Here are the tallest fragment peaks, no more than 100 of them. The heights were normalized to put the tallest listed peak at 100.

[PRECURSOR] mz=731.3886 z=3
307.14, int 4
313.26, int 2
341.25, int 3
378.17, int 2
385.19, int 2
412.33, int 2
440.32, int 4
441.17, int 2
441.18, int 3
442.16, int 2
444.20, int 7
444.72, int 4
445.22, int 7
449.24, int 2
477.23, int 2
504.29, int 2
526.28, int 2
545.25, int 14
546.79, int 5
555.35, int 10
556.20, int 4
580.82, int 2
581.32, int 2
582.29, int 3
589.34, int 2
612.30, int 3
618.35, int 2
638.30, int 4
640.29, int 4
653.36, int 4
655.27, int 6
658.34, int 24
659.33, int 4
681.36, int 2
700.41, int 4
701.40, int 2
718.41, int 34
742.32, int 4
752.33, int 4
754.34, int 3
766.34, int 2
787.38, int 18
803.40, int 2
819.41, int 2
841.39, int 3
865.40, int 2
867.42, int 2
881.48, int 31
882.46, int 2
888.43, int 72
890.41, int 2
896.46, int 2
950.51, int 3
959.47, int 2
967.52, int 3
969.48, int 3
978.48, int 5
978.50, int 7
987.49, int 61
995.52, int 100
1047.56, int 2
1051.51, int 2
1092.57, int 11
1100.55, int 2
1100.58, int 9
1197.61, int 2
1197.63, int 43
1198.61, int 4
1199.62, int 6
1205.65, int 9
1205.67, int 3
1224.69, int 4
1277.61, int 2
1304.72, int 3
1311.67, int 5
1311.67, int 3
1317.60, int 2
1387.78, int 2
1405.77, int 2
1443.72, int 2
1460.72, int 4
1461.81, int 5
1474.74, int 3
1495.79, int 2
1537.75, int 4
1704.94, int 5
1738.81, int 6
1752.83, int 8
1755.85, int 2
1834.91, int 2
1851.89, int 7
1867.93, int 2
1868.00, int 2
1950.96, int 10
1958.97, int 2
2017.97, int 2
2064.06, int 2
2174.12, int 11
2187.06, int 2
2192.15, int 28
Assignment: KIVVDYYNPLVTEITHC(cam)K
Assignment confidence: very high
Formula: C100H158N24O29S | Monoisotopic mass: 2191.1347 Da | Order taken from the database: C17-K18
Peak annotations: y2 at 307.14, a3 at 313.26, b3 at 341.25, int(VDY) at 378.17, y6-H2O^2 at 385.19, a4 at 412.33, b4 at 440.32, int(YYN) at 441.18, int(DYY) at 442.16, y3 at 444.20, y7^2 at 444.72, y4 at 545.25, b9^2 at 546.79, b5 at 555.35, int(DYYN) at 556.20, y5 at 658.34, b6 at 718.41, y6 at 787.38, y13^2 at 819.41, b7 at 881.48, y7 at 888.43, a8 at 967.52, y8-H2O at 969.48, b8-NH3 at 978.50, y8 at 987.49, b8 at 995.52, b9 at 1092.57, y9 at 1100.58, y10 at 1197.63, b10 at 1205.65, b11 at 1304.72, y11 at 1311.67, b12 at 1405.77, y12 at 1474.74, y14 at 1752.83, y15 at 1851.89, b16-H2O at 1868.00, y16 at 1950.96, y17 at 2064.06, precursor at 2192.15

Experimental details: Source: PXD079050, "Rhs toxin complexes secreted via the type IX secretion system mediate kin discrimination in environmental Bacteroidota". Organism: Chryseobacterium nematophagum. Recorded for this sample: material: culture supernatant (secreted proteins); genotype: wild type; time: overnight culture; extract: TCA precipitation. Protein digestion was performed with trypsin. Which instrument? timsTOF HT.